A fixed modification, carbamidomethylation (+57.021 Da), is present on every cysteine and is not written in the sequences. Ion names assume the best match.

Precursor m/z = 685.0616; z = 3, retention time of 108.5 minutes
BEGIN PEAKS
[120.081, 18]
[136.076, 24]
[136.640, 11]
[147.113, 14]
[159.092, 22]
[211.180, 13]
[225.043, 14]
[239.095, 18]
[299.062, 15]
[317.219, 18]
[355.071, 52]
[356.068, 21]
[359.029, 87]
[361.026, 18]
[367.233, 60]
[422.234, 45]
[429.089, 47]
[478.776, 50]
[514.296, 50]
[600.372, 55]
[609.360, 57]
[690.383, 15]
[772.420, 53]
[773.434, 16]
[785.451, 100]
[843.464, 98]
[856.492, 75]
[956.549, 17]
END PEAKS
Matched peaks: y1 (147.11) | y3 (317.22) | y6 (600.37) | y9 (785.45) | y10 (856.49) | b3 (367.23) | b5 (609.36) | b6 (772.42) | b7 (843.46) | b8 (956.55) | a2 (211.18) | imm. Y (136.08)
Sequences that fit:
1) [+26.0157]-LVQIEYALAAVAGGAPSVGIK 80%

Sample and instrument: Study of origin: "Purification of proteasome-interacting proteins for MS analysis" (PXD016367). Sampled organism(s): Homo sapiens. Formaldehyde cross-linking, lysis with bortezomib, anti-FLAG agarose pull-down, 3xFLAG peptide elution, decrosslinking in LDS buffer, short SDS-PAGE, in-gel trypsin digestion, LC-MS/MS on Q Exactive. Experimental condition: strain: HCT116; material: cells; genotype: PSMD6-EGFP-3xFLAG knock-in (homozygous); treatment: formaldehyde cross-linking 0.2%; extract: anti-FLAG pull-down, FLAG peptide elution. The digest was prepared with trypsin. Fragmentation was carried out by HCD, with Q Exactive as the instrument.